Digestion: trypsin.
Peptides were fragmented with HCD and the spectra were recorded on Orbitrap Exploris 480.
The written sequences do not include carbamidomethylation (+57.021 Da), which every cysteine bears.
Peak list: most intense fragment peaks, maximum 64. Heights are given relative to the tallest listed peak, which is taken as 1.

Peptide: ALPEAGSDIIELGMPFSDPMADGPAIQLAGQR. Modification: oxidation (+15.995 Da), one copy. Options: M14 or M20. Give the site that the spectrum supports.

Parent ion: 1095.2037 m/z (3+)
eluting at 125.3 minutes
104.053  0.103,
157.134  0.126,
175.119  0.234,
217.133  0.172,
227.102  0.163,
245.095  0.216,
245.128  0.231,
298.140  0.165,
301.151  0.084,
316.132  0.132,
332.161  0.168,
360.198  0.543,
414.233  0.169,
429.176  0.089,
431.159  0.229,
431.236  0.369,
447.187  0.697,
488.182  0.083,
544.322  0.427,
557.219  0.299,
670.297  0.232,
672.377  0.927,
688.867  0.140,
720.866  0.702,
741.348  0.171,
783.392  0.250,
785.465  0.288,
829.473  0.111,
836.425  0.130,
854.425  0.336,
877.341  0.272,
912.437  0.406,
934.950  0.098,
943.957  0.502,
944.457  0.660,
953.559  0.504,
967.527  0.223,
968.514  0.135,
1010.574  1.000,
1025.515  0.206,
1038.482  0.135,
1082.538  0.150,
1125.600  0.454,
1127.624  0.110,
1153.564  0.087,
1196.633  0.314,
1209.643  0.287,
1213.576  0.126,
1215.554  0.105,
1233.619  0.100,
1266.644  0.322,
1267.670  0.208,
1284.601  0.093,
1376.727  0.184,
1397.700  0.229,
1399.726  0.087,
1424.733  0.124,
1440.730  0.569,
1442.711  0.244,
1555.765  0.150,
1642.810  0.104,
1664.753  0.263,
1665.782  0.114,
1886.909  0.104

The ions y14^2+ at 720.866, y18^2+ at 943.957 and y14 at 1440.730 fit M20 and not M14. Site = M20; peptide = ALPEAGSDIIELGMPFSDPM(+15.99)ADGPAIQLAGQR.

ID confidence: 99%
Fragment matches: 1010.574 y10; 672.377 y6; 720.866 y14^2+; 447.187 int PFSD; 944.457 y18^2+ isotope; 1440.730 y14; 360.198 y3; 953.559 y9; 943.957 y18^2+; 1125.600 y11; 544.322 y5; 431.236 y4; 854.425 b9; 1266.644 b13; 1196.633 y12; 557.219 int PEAGSD; 785.465 y7; 1209.643 b12; 175.119 y1; 245.128 int PF; 1397.700 b14; 431.159 int DPM(+15.99)A; 245.095 int PM(+15.99); 1376.727 y14-64; 217.133 int PF-28; 741.348 b8; 332.161 int PFS; 298.140 int PEA; 227.102 int PE; 1555.765 y15; 688.867 y14-64^2+; 316.132 int PM(+15.99)A; 836.425 b9-18; 157.134 a2; 1886.909 y18; 1642.810 y16; 104.053 imm. M; 934.950 y18-18^2+; 488.182 int PM(+15.99)ADG